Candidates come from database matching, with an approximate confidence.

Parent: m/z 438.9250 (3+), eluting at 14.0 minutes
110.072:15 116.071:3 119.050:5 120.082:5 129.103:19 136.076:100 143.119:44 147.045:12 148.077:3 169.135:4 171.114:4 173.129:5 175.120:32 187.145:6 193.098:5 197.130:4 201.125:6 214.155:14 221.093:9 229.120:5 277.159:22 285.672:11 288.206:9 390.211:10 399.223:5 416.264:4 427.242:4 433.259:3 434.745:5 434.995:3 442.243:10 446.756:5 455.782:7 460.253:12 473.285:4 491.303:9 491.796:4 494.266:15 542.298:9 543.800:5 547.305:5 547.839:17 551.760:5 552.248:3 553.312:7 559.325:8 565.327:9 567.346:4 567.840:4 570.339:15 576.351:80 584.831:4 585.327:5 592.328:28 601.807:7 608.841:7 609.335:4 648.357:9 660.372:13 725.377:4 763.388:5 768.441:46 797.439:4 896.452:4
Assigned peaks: no assignments
Top hit: no confident match

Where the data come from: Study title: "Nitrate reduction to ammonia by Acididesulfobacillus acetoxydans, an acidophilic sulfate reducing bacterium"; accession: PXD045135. Sample source (organism): Acididesulfobacillus acetoxydans. Conditions of this sample: strain: DSM 29876; material: cells; medium: anoxic basal medium with glycerol and yeast extract; time: mid-exponential phase; treatment: nitrate as electron acceptor (20 mM nitrate). Enzyme: trypsin. Instrument: Orbitrap Exploris 480, HCD.